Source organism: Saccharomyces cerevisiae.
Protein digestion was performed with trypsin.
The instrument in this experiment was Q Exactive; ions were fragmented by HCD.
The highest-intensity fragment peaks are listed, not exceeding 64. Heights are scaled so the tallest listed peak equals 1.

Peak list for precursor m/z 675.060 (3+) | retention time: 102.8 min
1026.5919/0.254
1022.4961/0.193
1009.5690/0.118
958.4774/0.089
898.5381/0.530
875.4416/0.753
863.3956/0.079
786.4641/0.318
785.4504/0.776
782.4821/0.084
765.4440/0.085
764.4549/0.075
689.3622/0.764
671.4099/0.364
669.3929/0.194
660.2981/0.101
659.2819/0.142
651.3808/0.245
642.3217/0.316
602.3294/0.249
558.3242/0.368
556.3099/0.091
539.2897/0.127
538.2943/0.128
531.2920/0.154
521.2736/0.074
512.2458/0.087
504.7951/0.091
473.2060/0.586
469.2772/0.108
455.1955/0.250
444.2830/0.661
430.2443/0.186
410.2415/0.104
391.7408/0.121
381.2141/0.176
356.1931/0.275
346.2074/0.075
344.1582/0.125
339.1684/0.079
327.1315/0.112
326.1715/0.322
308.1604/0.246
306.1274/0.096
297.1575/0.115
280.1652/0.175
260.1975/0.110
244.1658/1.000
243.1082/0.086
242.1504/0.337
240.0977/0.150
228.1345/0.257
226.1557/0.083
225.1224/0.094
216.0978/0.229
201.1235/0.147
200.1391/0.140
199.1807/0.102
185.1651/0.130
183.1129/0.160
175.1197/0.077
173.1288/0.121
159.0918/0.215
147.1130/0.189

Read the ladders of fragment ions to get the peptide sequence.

The uncharged mass of the precursor at m/z 675.060 (3+) is 2022.158 Da.

With water plus a proton (19.018) as the starting point, the y ladder from the C-terminus reads:
y1 147.1130: +128.0952 = K
y2 260.1975: +113.0845 = L/I
y4 444.2830: +184.0855 = possibly P + S (order not shown)
y5 558.3242: +114.0412 = N
y6 671.4099: +113.0857 = L/I
y7 785.4504: +114.0405 = N
y8 898.5381: +113.0877 = L/I
y9 1026.5919: +128.0538 = Q
The gap from the last y ion to the whole peptide (MH+) is 996.57, which corresponds to a gap that this step does not resolve

b ladder, starting at 1.007 for a proton, read from the N-terminus:
b2 242.1504: +241.1431 = possibly L/I + Q (order not shown)
b3 356.1931: +114.0427 = N
b4 469.2772: +113.0841 = L/I
b5 556.3099: +87.0327 = S
b6 669.3929: +113.0830 = L/I
b7 782.4821: +113.0892 = L/I

Given the precursor mass, the b ion at 782.4821 and the y ion at 1026.5919 break bonds that are 215.10 apart: possibly N + T, or Q + S (order not shown)

The steps fix (241.1431 Da)NLSLL(215.10 Da)QLNLN(184.0855 Da)LK, where a mass stands for residues that they leave open. Any L could be I.

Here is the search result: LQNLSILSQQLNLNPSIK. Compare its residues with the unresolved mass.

Gap 241.1431 -> LQ (241.143)
Gap 215.10 -> SQ (215.091)
Gap 184.0855 -> PS (184.085)
Total: 2022.147 Da calculated, 2022.158 Da from the precursor.

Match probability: 99%
What each peak is: 147.1130: y1, 260.1975: y2, 444.2830: y4, 558.3242: y5, 671.4099: y6, 785.4504: y7, 898.5381: y8, 1026.5919: y9, 242.1504: b2, 356.1931: b3, 469.2772: b4, 556.3099: b5, 669.3929: b6, 782.4821: b7, 1009.5690: y9-NH3, 504.7951: y9-H2O(2+), 225.1224: b2-NH3, 339.1684: b3-NH3, 538.2943: b5-H2O, 651.3808: b6-H2O, 765.4440: b7-NH3, 344.1582: internal SQQ